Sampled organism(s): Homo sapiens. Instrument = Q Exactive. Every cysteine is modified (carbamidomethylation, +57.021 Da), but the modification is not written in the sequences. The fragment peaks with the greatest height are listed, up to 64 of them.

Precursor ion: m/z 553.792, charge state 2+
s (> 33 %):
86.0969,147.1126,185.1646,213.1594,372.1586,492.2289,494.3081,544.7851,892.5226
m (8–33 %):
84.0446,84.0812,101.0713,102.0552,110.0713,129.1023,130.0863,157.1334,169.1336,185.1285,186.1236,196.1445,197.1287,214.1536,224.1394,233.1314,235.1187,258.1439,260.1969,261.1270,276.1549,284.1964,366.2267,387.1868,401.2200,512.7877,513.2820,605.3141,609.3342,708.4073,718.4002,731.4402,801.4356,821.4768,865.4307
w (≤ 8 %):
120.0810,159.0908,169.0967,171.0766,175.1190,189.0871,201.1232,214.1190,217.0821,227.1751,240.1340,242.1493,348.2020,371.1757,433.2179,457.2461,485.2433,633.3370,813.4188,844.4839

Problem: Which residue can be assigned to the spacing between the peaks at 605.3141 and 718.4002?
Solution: Gap: 113.0861 | Match: leucine or isoleucine (L/I) | Residue mass: 113.0841

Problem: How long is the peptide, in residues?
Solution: 9 residues long.

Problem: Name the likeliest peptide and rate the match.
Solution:
1. QLM(ox)LLSEEK: high

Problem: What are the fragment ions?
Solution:
84.0446,imm. E-H2O
84.0812,imm. K-NH3
86.0969,imm. L/I
101.0713,a1
102.0552,imm. E
129.1023,y1-H2O
130.0863,y1-NH3
147.1126,y1
189.0871,internal SE-CO
201.1232,internal LS
214.1536,a2
217.0821,internal SE
224.1394,b2-H2O
227.1751,internal LL
233.1314,internal LM(ox)-CO
242.1493,b2
258.1439,y2-H2O
261.1270,internal LM(ox)
276.1549,y2
371.1757,b3-H2O
372.1586,b3-NH3
387.1868,y3-H2O
401.2200,y7-CH4SO++
433.2179,y7++
485.2433,b4-NH3
492.2289,y4
544.7851,p-H2O++
605.3141,y5
718.4002,y6
801.4356,y7-CH4SO
813.4188,b7-H2O
865.4307,y7

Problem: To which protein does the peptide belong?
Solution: Protein Hook homolog 2 (HOOK2, Q96ED9), residues 200 to 208.